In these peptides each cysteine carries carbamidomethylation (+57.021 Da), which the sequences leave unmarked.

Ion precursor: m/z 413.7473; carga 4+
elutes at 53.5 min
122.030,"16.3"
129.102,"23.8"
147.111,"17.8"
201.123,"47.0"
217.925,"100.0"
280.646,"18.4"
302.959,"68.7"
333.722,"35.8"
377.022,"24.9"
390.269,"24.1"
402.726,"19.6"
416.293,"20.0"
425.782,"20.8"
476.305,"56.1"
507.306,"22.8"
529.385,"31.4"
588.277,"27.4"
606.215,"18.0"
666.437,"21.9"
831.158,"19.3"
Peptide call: CKELGITALHIKLR, probability 0.99
Formula: C73H130N22O19S
Calculated monoisotopic mass: 1650.9603 Da
Share of listed intensity explained: 29%
Cleavages seen: 5 of 13
Organism: Homo sapiens
Precursor neutral mass: 1650.960 Da
Ions assigned:
m/z 333.722: y5²⁺
m/z 416.293: y3
m/z 425.782: y7²⁺
m/z 476.305: y8²⁺
m/z 588.277: b5
m/z 666.437: y5

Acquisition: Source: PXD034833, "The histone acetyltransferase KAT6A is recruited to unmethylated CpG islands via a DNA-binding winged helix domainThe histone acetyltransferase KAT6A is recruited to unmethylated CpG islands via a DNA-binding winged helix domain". Species sampled: Homo sapiens. Sample conditions: strain: HEK293; material: cells; extract: FLAG immunoprecipitation. Proteins were cut into peptides with trypsin. The fragmentation method was HCD, and the measurements were made on Q Exactive HF.